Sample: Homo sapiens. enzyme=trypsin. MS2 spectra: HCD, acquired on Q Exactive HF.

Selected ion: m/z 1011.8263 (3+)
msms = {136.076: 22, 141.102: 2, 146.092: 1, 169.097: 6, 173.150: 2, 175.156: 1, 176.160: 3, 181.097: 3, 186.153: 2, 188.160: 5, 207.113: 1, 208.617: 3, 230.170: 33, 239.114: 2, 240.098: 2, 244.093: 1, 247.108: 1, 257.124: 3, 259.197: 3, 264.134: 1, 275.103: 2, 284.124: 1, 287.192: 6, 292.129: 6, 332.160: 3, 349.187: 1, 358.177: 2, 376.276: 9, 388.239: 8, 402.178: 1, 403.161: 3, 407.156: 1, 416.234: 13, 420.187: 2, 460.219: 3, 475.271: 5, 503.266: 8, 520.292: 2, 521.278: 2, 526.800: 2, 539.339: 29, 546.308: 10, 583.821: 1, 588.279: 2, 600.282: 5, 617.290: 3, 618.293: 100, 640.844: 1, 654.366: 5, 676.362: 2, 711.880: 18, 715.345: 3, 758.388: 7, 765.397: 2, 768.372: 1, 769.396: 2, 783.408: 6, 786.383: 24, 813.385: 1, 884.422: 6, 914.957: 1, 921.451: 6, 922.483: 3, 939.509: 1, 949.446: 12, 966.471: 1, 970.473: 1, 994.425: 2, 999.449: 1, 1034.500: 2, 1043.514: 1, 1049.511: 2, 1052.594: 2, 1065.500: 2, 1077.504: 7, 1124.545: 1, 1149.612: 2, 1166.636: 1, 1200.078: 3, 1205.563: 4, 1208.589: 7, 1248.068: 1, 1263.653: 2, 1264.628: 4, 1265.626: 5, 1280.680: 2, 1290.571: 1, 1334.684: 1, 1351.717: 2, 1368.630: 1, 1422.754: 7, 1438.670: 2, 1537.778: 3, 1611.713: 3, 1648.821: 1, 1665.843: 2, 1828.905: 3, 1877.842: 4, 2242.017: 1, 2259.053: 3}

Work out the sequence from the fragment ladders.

A precursor at m/z 1011.8263 with charge 3+ means a neutral mass of 3032.457 Da.

Take water plus a proton (19.018) as the start and read the y series from the C-terminus:
y1 376.276: +357.258 = K(+229.16)
y2 539.339: +163.063 = Y
y3 654.366: +115.027 = D
y4 783.408: +129.042 = E
y5 939.509: +156.101 = R
y6 1052.594: +113.085 = L/I
y7 1166.636: +114.042 = N
y8 1280.680: +114.044 = N
y9 1351.717: +71.037 = A
y10 1422.754: +71.037 = A
y11 1537.778: +115.024 = D
y12 1665.843: +128.065 = Q
y13 1828.905: +163.062 = Y
Remainder from the last y ion to MH+: 1204.56 = an open gap

b series, N-terminal end first, starting from the mass of a proton (1.007):
b1 287.192: +286.185 = G with the terminal +229.16
b2 416.234: +129.042 = E
b3 503.266: +87.032 = S
b4 618.293: +115.027 = D
b5 715.345: +97.052 = P
b6 786.383: +71.038 = A
b7 949.446: +163.063 = Y
b8 1077.504: +128.058 = Q
b9 1205.563: +128.059 = Q
b10 1368.630: +163.067 = Y
b12 1611.713: +243.083 = a gap that could be D + Q, or E + N, or G + W

So the match is [TMT6plex]-GESDPAYQQYQDAANNLREDYK[TMT6plex], and its mass works out to 3032.452 Da. Note that the steps do not separate L from I.

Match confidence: 99%
Peak annotations: 376.276 -> y1 | 539.339 -> y2 | 654.366 -> y3 | 783.408 -> y4 | 939.509 -> y5 | 1052.594 -> y6 | 526.800 -> y6^2+ | 1166.636 -> y7 | 583.821 -> y7^2+ | 1280.680 -> y8 | 640.844 -> y8^2+ | 1351.717 -> y9 | 676.362 -> y9^2+ | 1422.754 -> y10 | 711.880 -> y10^2+ | 1537.778 -> y11 | 769.396 -> y11^2+ | 1665.843 -> y12 | 1828.905 -> y13 | 914.957 -> y13^2+ | 1124.545 -> y16^2+ | 1208.589 -> y18^2+ | 287.192 -> b1 | 416.234 -> b2 | 503.266 -> b3 | 618.293 -> b4 | 715.345 -> b5 | 786.383 -> b6 | 949.446 -> b7 | 1077.504 -> b8 | 1205.563 -> b9 | 1368.630 -> b10 | 1611.713 -> b12 | 1248.068 -> b20^2+ | 765.397 -> y4-H2O | 922.483 -> y5-NH3 | 1149.612 -> y7-NH3 | 1263.653 -> y8-NH3 | 1334.684 -> y9-NH3 | 1648.821 -> y12-NH3 | 970.473 -> y14-NH3^2+ | 1034.500 -> y15-NH3^2+ | 1200.078 -> y18-NH3^2+ | 600.282 -> b4-H2O | 768.372 -> b6-H2O | 259.197 -> a1 | 388.239 -> a2 | 475.271 -> a3 | 758.388 -> a6 | 921.451 -> a7 | 1049.511 -> a8 | 141.102 -> PA-CO internal | 169.097 -> PA internal | 244.093 -> QD internal | 257.124 -> QQ internal | 264.134 -> YQ-CO internal | 284.124 -> DPA internal | 292.129 -> YQ internal | 332.160 -> PAY internal | 407.156 -> YQD internal | 420.187 -> YQQ internal | 460.219 -> PAYQ internal | 588.279 -> PAYQQ internal | 136.076 -> imm Y | 230.170 -> tag ion